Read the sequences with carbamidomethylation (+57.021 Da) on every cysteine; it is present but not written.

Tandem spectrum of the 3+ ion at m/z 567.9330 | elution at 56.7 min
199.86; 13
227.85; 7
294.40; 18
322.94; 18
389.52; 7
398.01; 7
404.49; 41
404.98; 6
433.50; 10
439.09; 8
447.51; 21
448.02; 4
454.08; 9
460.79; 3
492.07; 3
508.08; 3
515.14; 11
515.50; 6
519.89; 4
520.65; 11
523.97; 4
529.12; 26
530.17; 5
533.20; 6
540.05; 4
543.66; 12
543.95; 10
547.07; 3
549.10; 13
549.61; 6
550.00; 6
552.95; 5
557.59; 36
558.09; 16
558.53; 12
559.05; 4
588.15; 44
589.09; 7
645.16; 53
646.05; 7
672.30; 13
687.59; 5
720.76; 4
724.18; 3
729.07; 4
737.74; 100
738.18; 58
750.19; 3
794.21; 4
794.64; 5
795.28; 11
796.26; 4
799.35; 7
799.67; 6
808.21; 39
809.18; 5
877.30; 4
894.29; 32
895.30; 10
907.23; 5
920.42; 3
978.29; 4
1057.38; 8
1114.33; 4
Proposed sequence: NLMDHIAVYGPDNDK
Assignment confidence: 99%
PTMs: none | Molecular formula: C73H112N20O25S | Theoretical neutral mass: 1700.7828 Da | Precursor error: -3.3 ppm | Bonds covered: 9 of 14 | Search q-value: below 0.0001 | Residues whose order the peaks leave open: D4-I6, P11-N13, D14-K15
Peak assignments: y5++ at 294.40 | y6++ at 322.94 | b7++ at 398.01 | y7++ at 404.49 | b8++ at 447.51 | y8++ at 454.08 | b9-NH3++ or b9-H2O++ at 520.65 | b9++ at 529.12 | b10-H2O++ or b10-NH3++ at 549.10 | b10++ at 557.59 | y5+ at 588.15 | y5+ iso1 at 589.09 | y6+ at 645.16 | y6+ iso1 at 646.05 | y12++ at 672.30 | b13++ at 720.76 | b6+ at 724.18 | y13++ at 737.74 | y14++ at 794.21 | b7+ at 795.28 | b7+ iso1 at 796.26 | y7+ at 808.21 | y7+ iso1 at 809.18 | b8-NH3+ at 877.30 | b8+ at 894.29 | b8+ iso1 at 895.30 | y8+ at 907.23 | y9+ at 978.29 | b9+ at 1057.38 | b10+ at 1114.33

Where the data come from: The sample analysed here came from Rhizobium cf. leguminosarum. Experimental condition: material: whole cell lysate; treatment: sulfoquinovose. Cleaved with trypsin. Instrument: LTQ Orbitrap Elite; fragmentation: CID. Expect fragment mass errors of up to 0.5 m/z.